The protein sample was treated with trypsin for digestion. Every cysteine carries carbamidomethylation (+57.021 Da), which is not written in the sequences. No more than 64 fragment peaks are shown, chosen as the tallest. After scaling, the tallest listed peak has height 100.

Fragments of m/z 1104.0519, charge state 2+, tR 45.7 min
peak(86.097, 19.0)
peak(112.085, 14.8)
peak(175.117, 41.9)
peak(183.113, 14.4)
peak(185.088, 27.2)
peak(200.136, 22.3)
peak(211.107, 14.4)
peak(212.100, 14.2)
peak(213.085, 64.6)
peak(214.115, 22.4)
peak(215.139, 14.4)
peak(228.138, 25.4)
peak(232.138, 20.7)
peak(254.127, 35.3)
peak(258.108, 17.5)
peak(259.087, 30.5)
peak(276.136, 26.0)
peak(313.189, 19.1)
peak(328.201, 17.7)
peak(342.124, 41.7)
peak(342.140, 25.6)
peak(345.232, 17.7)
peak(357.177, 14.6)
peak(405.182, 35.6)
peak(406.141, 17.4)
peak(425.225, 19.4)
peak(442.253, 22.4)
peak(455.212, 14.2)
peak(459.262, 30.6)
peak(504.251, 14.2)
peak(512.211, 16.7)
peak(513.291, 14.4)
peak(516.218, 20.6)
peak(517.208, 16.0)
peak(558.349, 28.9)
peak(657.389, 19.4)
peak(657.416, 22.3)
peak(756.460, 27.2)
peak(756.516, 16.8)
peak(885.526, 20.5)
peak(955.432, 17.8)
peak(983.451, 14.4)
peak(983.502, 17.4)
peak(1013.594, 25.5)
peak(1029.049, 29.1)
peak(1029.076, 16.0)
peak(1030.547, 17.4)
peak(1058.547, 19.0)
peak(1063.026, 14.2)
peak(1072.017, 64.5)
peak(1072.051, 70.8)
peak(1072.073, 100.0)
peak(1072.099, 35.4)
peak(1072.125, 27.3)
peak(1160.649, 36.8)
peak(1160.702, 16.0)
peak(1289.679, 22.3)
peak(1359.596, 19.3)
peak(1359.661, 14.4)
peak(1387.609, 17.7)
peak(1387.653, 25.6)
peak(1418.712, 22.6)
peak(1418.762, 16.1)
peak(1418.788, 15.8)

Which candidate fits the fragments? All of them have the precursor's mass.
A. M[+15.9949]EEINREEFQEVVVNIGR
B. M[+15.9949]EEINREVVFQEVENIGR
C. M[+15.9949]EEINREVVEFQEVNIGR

A, M[+15.9949]EEINREEFQEVVVNIGR.

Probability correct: 99%
Fragment assignments:
b2-CH4SO+	213.085
y1+	175.117
y10+	1160.649
y4+	459.262
y7+	756.460
y9+	1013.594
y12+	1418.712
y6+	657.416
y11+	1289.679
y2+	232.138
y8+	885.526
immonium L/I	86.097
y3-NH3+	328.201
b11-CH4SO+	1387.609
immonium R-NH3	112.085
b4-CH4SO+	455.212